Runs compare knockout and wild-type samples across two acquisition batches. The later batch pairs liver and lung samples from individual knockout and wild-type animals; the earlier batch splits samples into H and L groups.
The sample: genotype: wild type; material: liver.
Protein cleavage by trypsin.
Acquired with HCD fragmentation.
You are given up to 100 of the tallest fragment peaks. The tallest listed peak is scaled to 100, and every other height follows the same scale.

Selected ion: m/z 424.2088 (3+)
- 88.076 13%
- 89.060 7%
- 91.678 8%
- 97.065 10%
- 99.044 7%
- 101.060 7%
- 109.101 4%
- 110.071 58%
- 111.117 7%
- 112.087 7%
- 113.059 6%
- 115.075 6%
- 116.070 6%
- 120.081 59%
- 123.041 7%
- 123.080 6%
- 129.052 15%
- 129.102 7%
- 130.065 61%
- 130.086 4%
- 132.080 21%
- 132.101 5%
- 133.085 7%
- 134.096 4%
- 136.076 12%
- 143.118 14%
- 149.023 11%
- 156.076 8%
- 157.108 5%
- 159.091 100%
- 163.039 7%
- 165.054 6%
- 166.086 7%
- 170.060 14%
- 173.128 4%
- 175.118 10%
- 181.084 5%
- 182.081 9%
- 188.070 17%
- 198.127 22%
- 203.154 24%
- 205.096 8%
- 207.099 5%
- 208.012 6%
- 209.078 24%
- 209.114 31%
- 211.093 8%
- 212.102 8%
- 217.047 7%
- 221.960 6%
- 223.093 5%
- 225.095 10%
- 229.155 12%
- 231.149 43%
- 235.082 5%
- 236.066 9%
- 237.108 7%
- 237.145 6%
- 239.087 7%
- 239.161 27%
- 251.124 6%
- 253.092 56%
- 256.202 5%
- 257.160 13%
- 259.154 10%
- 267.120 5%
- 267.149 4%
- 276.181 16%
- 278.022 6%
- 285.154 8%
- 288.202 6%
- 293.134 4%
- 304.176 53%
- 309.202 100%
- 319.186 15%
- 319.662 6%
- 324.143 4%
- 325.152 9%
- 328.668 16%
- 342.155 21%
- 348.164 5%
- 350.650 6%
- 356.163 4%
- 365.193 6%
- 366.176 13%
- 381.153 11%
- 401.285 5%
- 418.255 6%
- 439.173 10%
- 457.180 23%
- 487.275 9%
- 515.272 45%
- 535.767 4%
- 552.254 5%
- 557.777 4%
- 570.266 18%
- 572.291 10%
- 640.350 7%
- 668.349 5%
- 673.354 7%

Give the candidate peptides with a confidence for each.
#1 RFPNWLDHW	confident

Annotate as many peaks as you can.
110.071 immonium H
112.087 immonium R-NH3
120.081 immonium F
159.091 immonium W
205.096 y1
276.181 a2
304.176 b2
324.143 y2-H2O
342.155 y2
366.176 int. LDH
439.173 y3-H2O
457.180 y3
487.275 a4
515.272 b4
552.254 y4-H2O
570.266 y4

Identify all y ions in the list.
y1, y2, y3 and y4.

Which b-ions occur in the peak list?
b2 and b4.

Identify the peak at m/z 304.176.
mz=304.176; ion=b2; description=the first 2 residues (RF), charge 1+